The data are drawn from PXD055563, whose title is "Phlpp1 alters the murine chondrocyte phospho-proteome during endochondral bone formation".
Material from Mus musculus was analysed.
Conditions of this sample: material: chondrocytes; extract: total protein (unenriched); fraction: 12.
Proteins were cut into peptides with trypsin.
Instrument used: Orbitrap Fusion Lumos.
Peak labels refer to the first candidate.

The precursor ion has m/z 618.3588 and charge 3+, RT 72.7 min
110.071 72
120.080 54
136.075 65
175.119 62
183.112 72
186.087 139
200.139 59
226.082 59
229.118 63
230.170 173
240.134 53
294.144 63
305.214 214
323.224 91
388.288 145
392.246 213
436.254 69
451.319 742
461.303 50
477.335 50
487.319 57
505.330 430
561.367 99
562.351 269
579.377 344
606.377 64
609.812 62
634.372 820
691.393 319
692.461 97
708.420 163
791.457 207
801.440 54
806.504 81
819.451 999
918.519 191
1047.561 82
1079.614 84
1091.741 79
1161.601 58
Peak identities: y(1) (451.319), y(2) (579.377), y(3) (692.461), y(4) (806.504), b(1) (392.246), b(2) (505.330), b(3) (634.372), b(4) (691.393), b(5) (819.451), b(6) (918.519), b(7) (1047.561), b(8) (1161.601), y(2)-H2O (561.367), y(2)-NH3 (562.351), b(2)-H2O (487.319), b(5)-H2O (801.440), a(2) (477.335), a(3) (606.377), a(5) (791.457), internal GQ (186.087), internal VE (229.118), intact tag (305.214)
Best candidate: (+304.21)-SLEGQVENLQK(+304.21) - firm
PTMs: a TMTpro tag on the N-terminus and a TMTpro tag on K11
Elemental formula: C68[13C]14H139N17[15N]4O26
Precursor mass error: -0.3 ppm
Cleavages seen: 10 of 10
Source protein: Nucleoprotein TPR (Tpr, F6ZDS4)
Protein positions: 1566-1576
Organism: Mus musculus
Observed mass: 1852.055 Da